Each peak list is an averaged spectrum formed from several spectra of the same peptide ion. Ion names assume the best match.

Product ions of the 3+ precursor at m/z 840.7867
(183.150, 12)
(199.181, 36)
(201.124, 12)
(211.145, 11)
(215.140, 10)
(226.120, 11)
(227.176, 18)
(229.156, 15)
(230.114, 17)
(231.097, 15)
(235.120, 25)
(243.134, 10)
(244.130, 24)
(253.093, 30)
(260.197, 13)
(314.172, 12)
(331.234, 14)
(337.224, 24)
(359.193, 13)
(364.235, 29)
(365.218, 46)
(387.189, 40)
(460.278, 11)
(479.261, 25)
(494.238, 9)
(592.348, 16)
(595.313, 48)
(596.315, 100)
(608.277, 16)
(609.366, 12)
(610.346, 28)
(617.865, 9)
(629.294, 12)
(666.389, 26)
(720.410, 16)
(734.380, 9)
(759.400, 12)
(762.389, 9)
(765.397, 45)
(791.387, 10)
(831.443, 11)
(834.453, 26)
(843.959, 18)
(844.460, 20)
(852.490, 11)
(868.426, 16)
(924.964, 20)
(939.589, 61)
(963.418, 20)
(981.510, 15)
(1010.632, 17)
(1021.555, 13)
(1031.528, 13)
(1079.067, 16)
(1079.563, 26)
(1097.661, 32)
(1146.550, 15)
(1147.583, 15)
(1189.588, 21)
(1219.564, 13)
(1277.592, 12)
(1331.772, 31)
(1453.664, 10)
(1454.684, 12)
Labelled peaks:
260.197  y2
331.234  y3
460.278  y4
939.589  y9
1010.632  y10
1097.661  y11
617.865  y12++
1331.772  y13
666.389  y13++
843.959  y16++
1021.555  y19++
1079.067  y20++
1147.583  y21++
765.397  y21+++
227.176  b2
364.235  b3
479.261  b4
592.348  b5
720.410  b6
834.453  b7
1189.588  b10
791.387  b14++
868.426  b16++
924.964  b17++
981.510  b18++
199.181  a2
226.120  int APG
235.120  int PH
253.093  int HD
314.172  int EAL
494.238  int HDLQ
609.366  int PGILVE
844.460  y16++ iso1
1079.563  y20++ iso1
Candidates:
1) IIHDLQNPEEPHSAPGILVEALK	99%
Modified residues: none; Elemental formula: C113H182N30O35; Theoretical neutral mass: 2519.3384 Da; Bond coverage: 17 of 22

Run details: The sample under study is from Escherichia coli. Fragment ions were generated by HCD.